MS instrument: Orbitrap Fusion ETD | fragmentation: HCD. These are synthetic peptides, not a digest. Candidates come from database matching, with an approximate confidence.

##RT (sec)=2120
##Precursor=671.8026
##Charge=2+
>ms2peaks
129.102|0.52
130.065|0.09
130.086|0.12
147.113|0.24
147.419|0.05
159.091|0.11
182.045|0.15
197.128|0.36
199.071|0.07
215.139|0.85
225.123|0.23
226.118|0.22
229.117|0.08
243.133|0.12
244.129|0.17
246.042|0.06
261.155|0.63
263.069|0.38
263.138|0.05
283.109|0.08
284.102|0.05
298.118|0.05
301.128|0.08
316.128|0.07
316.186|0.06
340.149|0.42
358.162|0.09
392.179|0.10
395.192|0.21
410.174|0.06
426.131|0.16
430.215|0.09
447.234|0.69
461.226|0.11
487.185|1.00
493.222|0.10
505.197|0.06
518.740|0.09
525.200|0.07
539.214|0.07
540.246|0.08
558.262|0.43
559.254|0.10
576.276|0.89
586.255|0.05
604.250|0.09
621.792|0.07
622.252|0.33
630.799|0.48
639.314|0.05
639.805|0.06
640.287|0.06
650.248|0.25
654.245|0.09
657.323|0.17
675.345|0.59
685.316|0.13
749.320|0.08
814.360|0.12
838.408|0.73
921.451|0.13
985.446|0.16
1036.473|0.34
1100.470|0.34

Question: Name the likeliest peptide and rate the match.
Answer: ELDM[Oxidation]YVEWNK
Conf.: high, 99%

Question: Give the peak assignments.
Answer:
129.102,y1-H2O
130.086,y1-NH3
147.113,y1
159.091,immonium W
215.139,a2
225.123,b2-H2O
229.117,int(LD)
243.133,b2
244.129,y2-NH3
261.155,y2
263.069,int(DM[Oxidation])
263.138,int(YV)
298.118,int(EW-H2O)
301.128,int(WN)
316.128,int(EW)
340.149,b3-H2O
358.162,b3
392.179,int(YVE)
410.174,int(M[Oxidation]YV)
426.131,int(DM[Oxidation]Y)
447.234,y3
461.226,y7-CH4SO 2+
487.185,b4-H2O
493.222,y7 2+
505.197,b4
525.200,int(DM[Oxidation]YV)
539.214,int(LDM[Oxidation]Y)
558.262,y4-H2O
559.254,y4-NH3
576.276,y4
639.805,p-CH4SO 2+
650.248,b5-H2O
675.345,y5
749.320,b6-H2O
838.408,y6
921.451,y7-CH4SO
985.446,y7
1036.473,y8-CH4SO
1100.470,y8